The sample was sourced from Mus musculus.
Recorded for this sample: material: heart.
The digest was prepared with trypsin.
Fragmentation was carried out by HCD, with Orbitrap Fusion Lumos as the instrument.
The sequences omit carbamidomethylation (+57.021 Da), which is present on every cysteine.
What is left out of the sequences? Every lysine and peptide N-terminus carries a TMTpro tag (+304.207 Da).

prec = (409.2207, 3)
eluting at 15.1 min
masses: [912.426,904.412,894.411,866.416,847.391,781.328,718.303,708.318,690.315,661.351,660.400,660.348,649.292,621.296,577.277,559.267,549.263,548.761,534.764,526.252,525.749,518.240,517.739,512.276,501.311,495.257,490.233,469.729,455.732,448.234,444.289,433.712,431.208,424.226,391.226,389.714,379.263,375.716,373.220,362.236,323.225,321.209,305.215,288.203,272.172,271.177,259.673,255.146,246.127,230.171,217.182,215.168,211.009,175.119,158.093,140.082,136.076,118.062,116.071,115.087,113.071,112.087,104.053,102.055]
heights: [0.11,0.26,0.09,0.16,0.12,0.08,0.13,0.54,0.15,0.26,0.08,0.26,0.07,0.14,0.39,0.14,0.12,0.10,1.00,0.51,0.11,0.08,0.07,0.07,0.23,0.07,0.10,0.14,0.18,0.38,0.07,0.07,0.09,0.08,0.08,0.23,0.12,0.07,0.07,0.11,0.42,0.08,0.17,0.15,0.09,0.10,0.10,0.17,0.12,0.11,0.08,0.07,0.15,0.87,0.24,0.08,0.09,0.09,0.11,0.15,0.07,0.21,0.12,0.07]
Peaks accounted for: 102.06 -> Imm-E, 104.05 -> Imm-M, 112.09 -> Imm-R-NH3, 158.09 -> y1-NH3+, 175.12 -> y1+, 259.67 -> b2++, 271.18 -> y2-NH3+, 288.20 -> y2+, 305.22 -> whole tag, 362.24 -> b1+, 389.71 -> b4++, 431.21 -> y3-NH3+, 448.23 -> y3+, 469.73 -> b5++, 501.31 -> b2-NH3+, 559.27 -> y4-H2O+, 577.28 -> y4+, 708.32 -> y5+, 847.39 -> y6-NH3+
Sequences that fit:
  GRMECIR | confident, 99%
Molecular formula: C43[13C]7H89N15[15N]2O14S2
Calculated mass: 1224.6392 Da
Explained intensity: 40%
Order not shown by the fragments: none